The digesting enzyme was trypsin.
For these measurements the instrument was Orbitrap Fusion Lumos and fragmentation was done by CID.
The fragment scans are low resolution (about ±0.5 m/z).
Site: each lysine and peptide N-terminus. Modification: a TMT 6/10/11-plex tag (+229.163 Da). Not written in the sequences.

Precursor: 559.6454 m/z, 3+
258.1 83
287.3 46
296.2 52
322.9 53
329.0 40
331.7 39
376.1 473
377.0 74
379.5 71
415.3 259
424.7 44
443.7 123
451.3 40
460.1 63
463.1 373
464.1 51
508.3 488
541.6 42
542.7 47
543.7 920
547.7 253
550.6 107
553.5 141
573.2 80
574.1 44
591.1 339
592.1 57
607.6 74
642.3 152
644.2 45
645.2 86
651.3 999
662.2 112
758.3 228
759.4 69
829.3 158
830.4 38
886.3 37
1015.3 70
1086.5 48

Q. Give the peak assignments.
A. 376.1 [y1 +K], 463.1 [y2 +S], 591.1 [y3 +Q], 296.2 [y3^2+], 662.2 [y4 +A], 331.7 [y4^2+], 424.7 [y6^2+ +GE], 460.1 [y7^2+ +A], 758.3 [b6], 379.5 [b6^2+], 829.3 [b7 +A], 415.3 [b7^2+], 886.3 [b8 +G], 443.7 [b8^2+], 508.3 [b9^2+ +E], 1086.5 [b10 +A], 543.7 [b10^2+], 607.6 [b11^2+ +Q], 651.3 [b12^2+ +S], 573.2 [y3-H2O], 644.2 [y4-H2O], 451.3 [y7-H2O^2+], 642.3 [b12-H2O^2+], 645.2 [b5 or y11^2+], 553.5 [precursor-H2O^3+], 377.0 [y1 iso1], 464.1 [y2 iso1], 592.1 [y3 iso1], 759.4 [b6 iso1], 830.4 [b7 iso1]

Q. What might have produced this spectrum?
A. SAEAGIAGEAQSK (0.99)

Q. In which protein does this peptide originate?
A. ATP-dependent RNA helicase DHX29 (DHX29, Q7Z478), residues 27 to 39.

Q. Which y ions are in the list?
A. y1, y2, y3, y4, y6 and y7.